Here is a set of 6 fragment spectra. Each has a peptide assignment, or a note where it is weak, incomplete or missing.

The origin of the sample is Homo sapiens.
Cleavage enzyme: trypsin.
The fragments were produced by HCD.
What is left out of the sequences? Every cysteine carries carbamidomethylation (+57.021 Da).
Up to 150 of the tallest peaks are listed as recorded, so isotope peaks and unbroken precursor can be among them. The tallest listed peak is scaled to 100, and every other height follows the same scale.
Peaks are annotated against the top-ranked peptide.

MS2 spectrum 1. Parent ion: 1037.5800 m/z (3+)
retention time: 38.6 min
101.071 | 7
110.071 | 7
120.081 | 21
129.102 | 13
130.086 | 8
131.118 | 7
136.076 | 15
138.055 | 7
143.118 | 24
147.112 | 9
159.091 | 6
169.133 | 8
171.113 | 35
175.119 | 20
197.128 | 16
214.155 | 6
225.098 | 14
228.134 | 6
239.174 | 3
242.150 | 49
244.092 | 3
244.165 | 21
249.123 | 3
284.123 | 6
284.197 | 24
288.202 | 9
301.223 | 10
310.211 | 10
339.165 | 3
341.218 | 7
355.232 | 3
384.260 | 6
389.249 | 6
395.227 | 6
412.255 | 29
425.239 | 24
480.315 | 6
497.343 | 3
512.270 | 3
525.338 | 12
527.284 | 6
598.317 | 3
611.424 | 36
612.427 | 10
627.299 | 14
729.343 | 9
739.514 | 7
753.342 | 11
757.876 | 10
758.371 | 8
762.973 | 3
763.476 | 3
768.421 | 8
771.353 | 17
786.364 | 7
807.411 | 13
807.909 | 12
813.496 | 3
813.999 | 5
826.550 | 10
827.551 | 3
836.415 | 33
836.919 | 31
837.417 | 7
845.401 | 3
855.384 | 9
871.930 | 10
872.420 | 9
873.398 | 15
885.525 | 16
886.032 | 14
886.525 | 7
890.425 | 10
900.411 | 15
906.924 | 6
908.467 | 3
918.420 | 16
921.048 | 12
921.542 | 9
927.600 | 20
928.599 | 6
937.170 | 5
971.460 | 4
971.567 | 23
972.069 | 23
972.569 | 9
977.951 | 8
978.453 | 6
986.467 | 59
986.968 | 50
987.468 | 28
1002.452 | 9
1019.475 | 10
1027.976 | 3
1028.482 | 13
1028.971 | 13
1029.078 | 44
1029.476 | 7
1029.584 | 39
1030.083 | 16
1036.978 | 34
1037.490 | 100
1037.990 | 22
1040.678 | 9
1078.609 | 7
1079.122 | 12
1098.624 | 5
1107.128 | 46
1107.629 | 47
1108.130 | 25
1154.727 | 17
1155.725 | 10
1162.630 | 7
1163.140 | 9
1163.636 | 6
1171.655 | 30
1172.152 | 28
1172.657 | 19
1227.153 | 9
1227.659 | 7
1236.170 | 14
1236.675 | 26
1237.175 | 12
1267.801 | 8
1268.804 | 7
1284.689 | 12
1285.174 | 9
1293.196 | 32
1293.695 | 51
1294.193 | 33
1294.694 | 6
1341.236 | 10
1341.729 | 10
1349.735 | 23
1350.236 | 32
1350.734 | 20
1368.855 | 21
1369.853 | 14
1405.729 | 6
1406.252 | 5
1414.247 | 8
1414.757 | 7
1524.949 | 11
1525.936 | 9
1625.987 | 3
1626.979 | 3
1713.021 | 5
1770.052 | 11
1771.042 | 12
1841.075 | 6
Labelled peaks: 175.119 [y1 +R], 288.202 [y2 +L], 611.424 [y5 +PII], 739.514 [y6 +K], 826.550 [y7 +S], 927.600 [y8 +T], 1040.678 [y9 +L], 1154.727 [y10 +N], 1267.801 [y11 +L], 1368.855 [y12 +T], 1524.949 [y14 +GV], 762.973 [y14^2], 1625.987 [y15 +T], 813.496 [y15^2], 1713.021 [y16 +S], 1770.052 [y17 +G], 885.525 [y17^2], 1841.075 [y18 +A], 921.048 [y18^2], 971.567 [y19^2 +T], 1029.078 [y20^2 +D], 1078.609 [y21^2 +V], 1107.128 [y22^2 +G], 1171.655 [y23^2 +E], 1236.170 [y24^2 +E], 1293.196 [y25^2 +N], 1349.735 [y26^2 +L], 171.113 [b2 +AV], 284.197 [b3 +L], 412.255 [b4 +Q], 525.338 [b5 +L], 768.421 [b7 +NE], 384.260 [y3-NH3], 497.343 [y4-NH3], 1098.624 [y22-NH3^2], 1162.630 [y23-H2O^2], 1227.153 [y24-H2O^2], 1284.689 [y25-NH3^2], 1341.236 [y26-NH3^2], 395.227 [b4-NH3], 143.118 [a2], 214.155 [internal-LQ-CO], 228.134 [internal-LN], 242.150 [internal-LQ], 244.092 [internal-NE], 341.218 [internal-VLQ], 355.232 [internal-LQL], 101.071 [imm. Q], 612.427 [y5 M+1], 763.476 [y14^2 M+1], 813.999 [y15^2 M+1], 827.551 [y7 M+1], 886.032 [y17^2 M+1], 921.542 [y18^2 M+1], 928.599 [y8 M+1], 972.069 [y19^2 M+1], 972.569 [y19^2 M+2], 1029.584 [y20^2 M+1], 1030.083 [y20^2 M+2], 1107.629 [y22^2 M+1], 1108.130 [y22^2 M+2], 1155.725 [y10 M+1], 1163.140 [y23-H2O^2 M+1], 1163.636 [y23-H2O^2 M+2], 1172.152 [y23^2 M+1], 1172.657 [y23^2 M+2], 1227.659 [y24-H2O^2 M+1], 1236.675 [y24^2 M+1], 1237.175 [y24^2 M+2], 1268.804 [y11 M+1], 1293.695 [y25^2 M+1], 1294.193 [y25^2 M+2], 1294.694 [y25^2 M+3], 1341.729 [y26-NH3^2 M+1], 1350.236 [y26^2 M+1], 1350.734 [y26^2 M+2], 1369.853 [y12 M+1], 1626.979 [y15 M+1], 1771.042 [y17 M+1]
Top candidate: AVLQLNEEGVDTAGSTGVTLNLTSKPIILR at M+1, fairly high, 90%
Formula: C135H233N37O46
Calculated mass: 3108.7030 Da
Neutral mass: 3109.718 Da (M+1 peak)

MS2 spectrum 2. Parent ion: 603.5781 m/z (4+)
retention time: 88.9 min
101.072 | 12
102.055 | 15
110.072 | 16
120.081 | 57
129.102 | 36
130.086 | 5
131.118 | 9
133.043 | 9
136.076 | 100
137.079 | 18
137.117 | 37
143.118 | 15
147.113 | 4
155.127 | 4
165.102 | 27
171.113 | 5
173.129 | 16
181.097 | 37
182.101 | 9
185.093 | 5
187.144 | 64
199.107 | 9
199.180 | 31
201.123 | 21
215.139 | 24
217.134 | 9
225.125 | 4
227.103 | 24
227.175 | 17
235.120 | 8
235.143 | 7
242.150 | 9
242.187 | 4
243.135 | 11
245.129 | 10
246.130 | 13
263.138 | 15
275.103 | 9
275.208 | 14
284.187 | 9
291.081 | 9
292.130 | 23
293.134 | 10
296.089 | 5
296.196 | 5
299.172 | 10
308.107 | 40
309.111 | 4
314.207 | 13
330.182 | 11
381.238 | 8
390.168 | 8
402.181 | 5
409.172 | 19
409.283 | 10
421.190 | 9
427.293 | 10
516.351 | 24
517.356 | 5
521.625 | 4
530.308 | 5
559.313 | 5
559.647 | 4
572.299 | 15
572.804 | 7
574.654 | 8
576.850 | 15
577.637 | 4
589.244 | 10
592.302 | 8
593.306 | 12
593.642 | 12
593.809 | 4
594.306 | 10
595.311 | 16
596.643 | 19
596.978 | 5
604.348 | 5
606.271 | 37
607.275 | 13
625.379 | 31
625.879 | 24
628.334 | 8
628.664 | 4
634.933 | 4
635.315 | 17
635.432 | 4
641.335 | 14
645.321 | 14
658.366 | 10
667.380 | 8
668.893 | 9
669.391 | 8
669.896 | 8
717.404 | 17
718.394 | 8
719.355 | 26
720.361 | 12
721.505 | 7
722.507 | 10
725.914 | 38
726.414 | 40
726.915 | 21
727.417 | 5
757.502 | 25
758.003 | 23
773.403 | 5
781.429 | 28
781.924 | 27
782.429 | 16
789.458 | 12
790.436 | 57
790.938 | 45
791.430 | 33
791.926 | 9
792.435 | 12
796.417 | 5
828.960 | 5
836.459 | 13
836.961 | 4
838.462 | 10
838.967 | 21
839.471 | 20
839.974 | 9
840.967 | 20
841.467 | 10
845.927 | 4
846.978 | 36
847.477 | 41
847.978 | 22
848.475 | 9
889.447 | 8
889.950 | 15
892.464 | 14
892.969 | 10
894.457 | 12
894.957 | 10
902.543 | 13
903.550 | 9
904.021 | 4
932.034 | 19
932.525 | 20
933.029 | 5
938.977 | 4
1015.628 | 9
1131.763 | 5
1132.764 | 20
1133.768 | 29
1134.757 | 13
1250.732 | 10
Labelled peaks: 147.113 [y1 +K], 275.208 [y2 +K], 516.351 [y5 +GAL], 789.458 [y7 +CI], 902.543 [y8 +I], 1015.628 [y9 +L], 576.850 [y10^2 +H], 625.379 [y11^2 +P], 668.893 [y12^2 +S], 725.914 [y13^2 +N], 790.436 [y14^2 +E], 846.978 [y15^2 +L], 932.034 [y17^2 +GL], 308.107 [b2 +FC], 421.190 [b3 +L], 606.271 [b5 +QG], 719.355 [b6 +L], 129.102 [y1-H2O], 130.086 [y1-NH3], 717.404 [y13-NH3^2], 781.429 [y14-H2O^2], 838.462 [y15-NH3^2], 589.244 [b5-NH3], 242.150 [internal-IGA], 299.172 [internal-LQG], 402.181 [internal-CLQ], 101.072 [imm. Q], 102.055 [imm. E], 110.072 [imm. H], 120.081 [imm. F], 133.043 [imm. C(cam)], 309.111 [b2 M+1], 517.356 [y5 M+1], 607.275 [b5 M+1], 625.879 [y11^2 M+1], 669.391 [y12^2 M+1], 669.896 [y12^2 M+2], 720.361 [b6 M+1], 726.414 [y13^2 M+1], 726.915 [y13^2 M+2], 727.417 [y13^2 M+3], 781.924 [y14-H2O^2 M+1], 782.429 [y14-H2O^2 M+2], 790.938 [y14^2 M+1], 847.477 [y15^2 M+1], 847.978 [y15^2 M+2], 848.475 [y15^2 M+3], 903.550 [y8 M+1]
Top candidate: FCLQGLLENSPHLICIGALKK, high, 99%
Formula: C108H179N29O29S2
Calculated mass: 2410.2865 Da
Precursor mass error: -1.3 ppm
Neutral mass: 2410.283 Da

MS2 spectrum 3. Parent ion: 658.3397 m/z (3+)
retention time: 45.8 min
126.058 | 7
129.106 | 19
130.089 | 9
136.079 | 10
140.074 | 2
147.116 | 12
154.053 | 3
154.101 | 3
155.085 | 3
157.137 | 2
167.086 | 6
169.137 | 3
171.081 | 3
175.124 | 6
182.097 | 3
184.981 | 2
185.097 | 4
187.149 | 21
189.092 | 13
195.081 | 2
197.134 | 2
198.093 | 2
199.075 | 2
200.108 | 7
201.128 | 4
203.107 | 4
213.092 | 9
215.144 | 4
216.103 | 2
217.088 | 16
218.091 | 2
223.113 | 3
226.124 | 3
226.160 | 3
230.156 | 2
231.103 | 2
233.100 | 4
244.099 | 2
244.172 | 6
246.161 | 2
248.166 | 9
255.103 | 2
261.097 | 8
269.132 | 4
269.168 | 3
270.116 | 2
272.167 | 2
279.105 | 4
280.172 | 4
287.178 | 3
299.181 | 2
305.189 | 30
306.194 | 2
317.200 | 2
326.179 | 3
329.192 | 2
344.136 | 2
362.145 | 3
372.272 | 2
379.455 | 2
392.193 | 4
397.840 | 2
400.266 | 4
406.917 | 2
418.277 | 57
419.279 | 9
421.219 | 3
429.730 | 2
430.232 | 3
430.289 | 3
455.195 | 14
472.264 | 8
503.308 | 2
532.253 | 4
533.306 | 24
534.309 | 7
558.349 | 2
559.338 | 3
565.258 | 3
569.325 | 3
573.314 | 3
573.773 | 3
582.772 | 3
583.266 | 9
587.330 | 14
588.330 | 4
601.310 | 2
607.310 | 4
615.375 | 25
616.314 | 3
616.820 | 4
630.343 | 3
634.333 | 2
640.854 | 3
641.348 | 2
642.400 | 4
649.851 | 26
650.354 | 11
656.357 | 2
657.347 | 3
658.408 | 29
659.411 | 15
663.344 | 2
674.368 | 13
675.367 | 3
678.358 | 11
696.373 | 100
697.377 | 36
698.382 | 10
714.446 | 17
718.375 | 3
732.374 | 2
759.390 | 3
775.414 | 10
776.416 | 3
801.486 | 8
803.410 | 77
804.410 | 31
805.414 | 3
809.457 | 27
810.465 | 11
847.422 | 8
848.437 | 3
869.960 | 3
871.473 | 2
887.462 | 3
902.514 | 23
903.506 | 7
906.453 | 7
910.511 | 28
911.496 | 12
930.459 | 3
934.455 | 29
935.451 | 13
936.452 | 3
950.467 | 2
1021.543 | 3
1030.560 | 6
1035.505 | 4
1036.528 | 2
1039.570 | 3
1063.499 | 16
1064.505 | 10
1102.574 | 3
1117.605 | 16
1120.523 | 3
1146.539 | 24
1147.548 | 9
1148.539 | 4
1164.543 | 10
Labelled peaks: 930.459 [y16^2], 678.358 [y6-H2O], 630.343 [b11-H2O^2]
Top candidate: LTLKTTEM(ox)ETIYDLGTK, low, 60%
Neutral mass: 1971.997 Da

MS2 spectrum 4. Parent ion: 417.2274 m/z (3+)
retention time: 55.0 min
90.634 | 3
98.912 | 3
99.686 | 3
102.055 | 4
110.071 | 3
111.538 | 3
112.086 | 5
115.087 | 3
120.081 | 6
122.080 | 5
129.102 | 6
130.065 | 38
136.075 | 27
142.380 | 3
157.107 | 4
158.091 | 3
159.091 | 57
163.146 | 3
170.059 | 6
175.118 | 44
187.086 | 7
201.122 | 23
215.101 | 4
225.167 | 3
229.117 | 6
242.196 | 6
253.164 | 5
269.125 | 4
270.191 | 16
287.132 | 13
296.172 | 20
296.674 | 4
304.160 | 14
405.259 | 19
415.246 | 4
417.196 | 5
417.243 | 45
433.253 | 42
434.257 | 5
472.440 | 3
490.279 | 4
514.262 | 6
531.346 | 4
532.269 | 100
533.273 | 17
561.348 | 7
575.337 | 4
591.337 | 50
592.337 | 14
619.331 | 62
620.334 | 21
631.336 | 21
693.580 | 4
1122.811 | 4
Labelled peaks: 175.118 [y1 +R], 304.160 [y2 +E], 532.269 [y4 +DL], 631.336 [y5 +V], 270.191 [b2 +RI], 433.253 [b3 +Y], 619.331 [b4 +W], 157.107 [y1-H2O], 158.091 [y1-NH3], 287.132 [y2-NH3], 514.262 [y4-H2O], 253.164 [b2-NH3], 415.246 [b3-H2O], 242.196 [a2], 405.259 [a3], 591.337 [a4], 201.122 [internal-DL-CO], 215.101 [internal-VD], 229.117 [internal-DL], 102.055 [imm. E], 112.086 [imm. R-NH3], 136.075 [imm. Y], 159.091 [imm. W], 434.257 [b3 M+1], 533.273 [y4 M+1], 592.337 [a4 M+1], 620.334 [b4 M+1]
Top candidate: RIYWVDLER, high, 99%
Formula: C58H88N16O15
Calculated mass: 1248.6615 Da
Precursor mass error: -0.9 ppm
Neutral mass: 1248.660 Da

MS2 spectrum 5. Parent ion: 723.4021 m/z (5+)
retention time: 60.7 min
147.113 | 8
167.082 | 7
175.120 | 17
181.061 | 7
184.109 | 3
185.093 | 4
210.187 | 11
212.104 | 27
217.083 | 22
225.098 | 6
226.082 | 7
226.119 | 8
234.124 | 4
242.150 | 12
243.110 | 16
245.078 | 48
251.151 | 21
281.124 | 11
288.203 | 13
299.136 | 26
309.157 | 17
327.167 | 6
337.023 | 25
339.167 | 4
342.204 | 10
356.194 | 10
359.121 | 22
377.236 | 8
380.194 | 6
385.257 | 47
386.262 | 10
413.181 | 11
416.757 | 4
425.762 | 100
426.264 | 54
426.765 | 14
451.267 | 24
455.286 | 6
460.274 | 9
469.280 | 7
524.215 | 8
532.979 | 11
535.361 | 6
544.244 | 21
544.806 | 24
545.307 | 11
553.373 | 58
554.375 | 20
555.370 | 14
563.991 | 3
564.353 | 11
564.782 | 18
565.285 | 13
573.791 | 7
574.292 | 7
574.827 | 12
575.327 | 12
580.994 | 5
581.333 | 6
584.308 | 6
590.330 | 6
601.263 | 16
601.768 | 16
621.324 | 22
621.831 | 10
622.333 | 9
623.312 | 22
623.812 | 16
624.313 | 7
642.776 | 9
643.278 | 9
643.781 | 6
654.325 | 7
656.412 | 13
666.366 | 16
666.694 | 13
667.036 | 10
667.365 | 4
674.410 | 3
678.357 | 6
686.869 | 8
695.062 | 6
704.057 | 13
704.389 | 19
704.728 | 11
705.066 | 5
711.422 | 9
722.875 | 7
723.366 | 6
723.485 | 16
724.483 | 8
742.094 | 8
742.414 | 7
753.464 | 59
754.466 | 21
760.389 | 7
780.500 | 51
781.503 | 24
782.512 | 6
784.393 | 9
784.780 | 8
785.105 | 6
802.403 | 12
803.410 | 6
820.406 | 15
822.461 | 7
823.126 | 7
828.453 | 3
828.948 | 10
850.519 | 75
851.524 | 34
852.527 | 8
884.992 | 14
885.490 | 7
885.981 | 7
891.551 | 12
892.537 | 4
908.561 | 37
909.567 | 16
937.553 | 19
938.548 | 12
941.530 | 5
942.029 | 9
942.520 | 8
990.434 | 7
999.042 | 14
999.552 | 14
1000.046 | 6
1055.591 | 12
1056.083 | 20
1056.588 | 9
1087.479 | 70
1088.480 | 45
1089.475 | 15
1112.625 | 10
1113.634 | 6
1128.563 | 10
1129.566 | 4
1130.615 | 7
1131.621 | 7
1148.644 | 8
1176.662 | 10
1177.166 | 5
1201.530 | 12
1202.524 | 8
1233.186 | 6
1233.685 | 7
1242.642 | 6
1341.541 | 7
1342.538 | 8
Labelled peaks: 175.120 [y1 +R], 288.203 [y2 +L], 385.257 [y3 +P], 555.370 [y5 +GI], 656.412 [y6 +T], 753.464 [y7 +P], 377.236 [y7^2], 850.519 [y8 +P], 425.762 [y8^2], 937.553 [y9 +S], 469.280 [y9^2], 1148.644 [y11 +PN], 574.827 [y11^2], 251.151 [b2 +IH], 380.194 [b3 +E], 828.453 [b14^2], 884.992 [b15^2 +L], 590.330 [b15^3], 941.530 [b16^2 +L], 999.042 [b17^2 +D], 666.366 [b17^3], 1055.591 [b18^2 +L], 704.057 [b18^3], 1233.186 [b21^2 +LQN], 822.461 [b21^3], 416.757 [y8-H2O^2], 460.274 [y9-H2O^2], 1131.621 [y11-NH3], 686.869 [y13-H2O^2], 281.124 [internal-PNS-H2O], 299.136 [internal-PNS], 342.204 [internal-LLD], 356.194 [internal-LQN], 413.181 [internal-NPNS], 455.286 [internal-LLLD], 386.262 [y3 M+1], 426.264 [y8^2 M+1], 426.765 [y8^2 M+2], 575.327 [y11^2 M+1], 666.694 [b17^3 M+1], 704.389 [b18^3 M+1], 704.728 [b18^3 M+2], 705.066 [b18^3 M+3], 754.466 [y7 M+1], 851.524 [y8 M+1], 852.527 [y8 M+2], 885.490 [b15^2 M+1], 938.548 [y9 M+1], 942.029 [b16^2 M+1], 999.552 [b17^2 M+1], 1000.046 [b17^2 M+2], 1233.685 [b21^2 M+1]
Top candidate: IHELQEHIDDKIALLLDLLQNPNSPPTGIPLR, high, 99%
Formula: C162H266N44O49
Calculated mass: 3611.9675 Da
Precursor mass error: +1.8 ppm
Neutral mass: 3611.974 Da

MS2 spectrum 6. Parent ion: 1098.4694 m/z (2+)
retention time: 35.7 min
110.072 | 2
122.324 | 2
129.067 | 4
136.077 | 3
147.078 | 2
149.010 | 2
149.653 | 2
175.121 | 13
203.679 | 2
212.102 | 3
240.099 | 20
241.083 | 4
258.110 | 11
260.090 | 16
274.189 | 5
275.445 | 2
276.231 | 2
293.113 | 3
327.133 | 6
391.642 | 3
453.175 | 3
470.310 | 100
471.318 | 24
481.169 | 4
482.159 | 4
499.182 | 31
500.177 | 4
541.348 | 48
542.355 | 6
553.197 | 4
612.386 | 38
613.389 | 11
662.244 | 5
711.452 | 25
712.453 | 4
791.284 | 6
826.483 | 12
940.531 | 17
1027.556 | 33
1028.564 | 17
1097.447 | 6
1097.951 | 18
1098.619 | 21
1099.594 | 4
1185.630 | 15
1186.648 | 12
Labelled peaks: 175.121 [y1 +R], 274.189 [y2 +V], 470.310 [y4 +PV], 541.348 [y5 +A], 612.386 [y6 +A], 711.452 [y7 +V], 826.483 [y8 +D], 940.531 [y9 +N], 1027.556 [y10 +S], 1185.630 [y12 +SA], 260.090 [internal-SGD], 293.113 [internal-YE], 136.077 [imm. Y], 471.318 [y4 M+1], 542.355 [y5 M+1], 613.389 [y6 M+1], 712.453 [y7 M+1], 1028.564 [y10 M+1]
Top candidate: (ac)-EQSGDYECSASNDVAAPVVR, fairly high, 90%
Formula: C89H138N26O37S
Calculated mass: 2194.9437 Da
Precursor mass error: -8.9 ppm
Neutral mass: 2194.924 Da